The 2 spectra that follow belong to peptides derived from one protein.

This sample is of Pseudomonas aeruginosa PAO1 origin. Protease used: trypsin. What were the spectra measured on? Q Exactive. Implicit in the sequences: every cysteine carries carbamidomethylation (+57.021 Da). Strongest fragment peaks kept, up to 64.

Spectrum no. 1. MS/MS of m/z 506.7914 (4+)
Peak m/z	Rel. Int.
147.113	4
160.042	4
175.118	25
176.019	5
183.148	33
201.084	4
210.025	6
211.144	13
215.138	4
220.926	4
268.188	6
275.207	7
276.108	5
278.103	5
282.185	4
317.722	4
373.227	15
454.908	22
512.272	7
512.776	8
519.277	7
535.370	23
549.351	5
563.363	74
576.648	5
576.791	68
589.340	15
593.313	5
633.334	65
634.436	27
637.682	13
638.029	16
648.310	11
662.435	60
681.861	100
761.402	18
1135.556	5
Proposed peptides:
  LPRPVVPLEYDRPGFIR (99%)
Matched peaks:
ion	m/z
y1+	175.118
a2+	183.148
b2+	211.144
b5++	282.185
y6++	373.227
y11+++	454.908
y8++	512.272
y8++ M+1	512.776
a5+	535.370
internal PRPVV	549.351
b5+	563.363
y9++	576.791
y5+	589.340
y10++	633.334
a6+	634.436
y16+++	637.682
b6+	662.435
y11++	681.861
y9-NH3+	1135.556

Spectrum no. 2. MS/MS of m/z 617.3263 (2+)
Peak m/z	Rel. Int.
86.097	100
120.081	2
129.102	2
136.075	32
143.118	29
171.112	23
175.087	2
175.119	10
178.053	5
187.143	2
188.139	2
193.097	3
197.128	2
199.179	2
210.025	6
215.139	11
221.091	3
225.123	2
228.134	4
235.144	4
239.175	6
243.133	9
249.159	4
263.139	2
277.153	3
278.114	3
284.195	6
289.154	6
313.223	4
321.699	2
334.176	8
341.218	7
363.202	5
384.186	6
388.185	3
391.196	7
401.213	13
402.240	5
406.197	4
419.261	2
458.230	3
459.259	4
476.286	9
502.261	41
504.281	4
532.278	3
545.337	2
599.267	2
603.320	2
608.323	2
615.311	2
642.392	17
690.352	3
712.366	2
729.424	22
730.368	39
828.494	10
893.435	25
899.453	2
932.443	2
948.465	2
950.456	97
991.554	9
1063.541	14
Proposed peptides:
  GLIGYLDTPER (99%)
Matched peaks:
ion	m/z
imm L/I	86.097
imm Y	136.075
a2+	143.118
b2+	171.112
y1+	175.119
internal GY-CO	193.097
internal GY	221.091
internal YL-CO	249.159
internal YL	277.153
b3+	284.195
a4+	313.223
internal IGY	334.176
b4+	341.218
y3-NH3+	384.186
y3+	401.213
a5+	476.286
y4+	502.261
b5+	504.281
y9++	532.278
parent-H2O++	608.323
y6-H2O+	712.366
y6+	730.368
y7+	893.435
y8-H2O+	932.443
y8+	950.456
y9+	1063.541

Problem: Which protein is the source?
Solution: PvdP (pvdP, Q9I188).

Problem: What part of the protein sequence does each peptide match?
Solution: GLIGYLDTPER (93-103), LPRPVVPLEYDRPGFIR (290-306).

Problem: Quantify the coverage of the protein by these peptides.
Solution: That is 28 of 544 residues, so 5%.